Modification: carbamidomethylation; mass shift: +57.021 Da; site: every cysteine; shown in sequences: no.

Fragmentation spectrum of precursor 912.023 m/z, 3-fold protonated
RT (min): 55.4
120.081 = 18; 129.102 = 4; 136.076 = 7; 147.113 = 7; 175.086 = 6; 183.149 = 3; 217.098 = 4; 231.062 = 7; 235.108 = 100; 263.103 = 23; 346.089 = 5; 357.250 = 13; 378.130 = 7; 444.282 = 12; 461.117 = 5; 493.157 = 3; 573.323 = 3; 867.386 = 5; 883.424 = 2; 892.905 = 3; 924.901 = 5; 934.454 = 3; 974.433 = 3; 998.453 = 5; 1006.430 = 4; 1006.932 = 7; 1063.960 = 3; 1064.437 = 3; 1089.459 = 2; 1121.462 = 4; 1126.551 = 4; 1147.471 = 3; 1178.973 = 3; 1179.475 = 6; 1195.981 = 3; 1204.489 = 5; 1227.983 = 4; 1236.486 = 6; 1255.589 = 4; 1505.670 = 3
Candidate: DFDDDDYDNNSYEKDM(+15.99)YESPIK, probability 99%
Modified residues: oxidation on M16
Calculated monoisotopic mass: 2733.0548 Da
Backbone bonds with an ion: 14 of 21
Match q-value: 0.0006
Taxon: Plasmodium falciparum
Peptide ends: one end was not made by the enzyme
Annotation:
120.081 = 18 imm. F; 129.102 = 4 y1-H2O; 136.076 = 7 imm. Y; 147.113 = 7 y1; 175.086 = 6 ?; 183.149 = 3 ?; 217.098 = 4 ?; 231.062 = 7 internal-DD; 235.108 = 100 a2; 263.103 = 23 b2; 346.089 = 5 internal-DDD; 357.250 = 13 y3; 378.130 = 7 b3; 444.282 = 12 y4; 461.117 = 5 internal-DDDD; 493.157 = 3 b4; 573.323 = 3 y5; 867.386 = 5 y14 2+; 883.424 = 2 y7; 892.905 = 3 y15-CH4SO 2+; 924.901 = 5 y15 2+; 934.454 = 3 y8-CH4SO; 974.433 = 3 y16-CH4SO 2+; 998.453 = 5 y8; 1006.430 = 4 y16 2+; 1006.932 = 7 y16 2+ iso1; 1063.960 = 3 ?; 1064.437 = 3 ?; 1089.459 = 2 y18-CH4SO 2+; 1121.462 = 4 y18 2+; 1126.551 = 4 y9; 1147.471 = 3 ?; 1178.973 = 3 y19 2+; 1179.475 = 6 y19 2+ iso1; 1195.981 = 3 ?; 1204.489 = 5 y20-CH4SO 2+; 1227.983 = 4 y20-NH3 2+; 1236.486 = 6 y20 2+; 1255.589 = 4 y10; 1505.670 = 3 ?

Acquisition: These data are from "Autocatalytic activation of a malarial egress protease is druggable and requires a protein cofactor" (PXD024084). Sample origin: Plasmodium falciparum 3D7. Schizont lysates were immunoprecipitated with anti-HA magnetic beads, separated by SDS-PAGE, and Coomassie bands were excised and digested in-gel with trypsin. Nano-LC on a C18 EasySpray column, DDA on an Orbitrap Fusion Lumos. Enzymatic digestion was performed using trypsin. MS2 spectra: HCD, acquired on Orbitrap Fusion Lumos.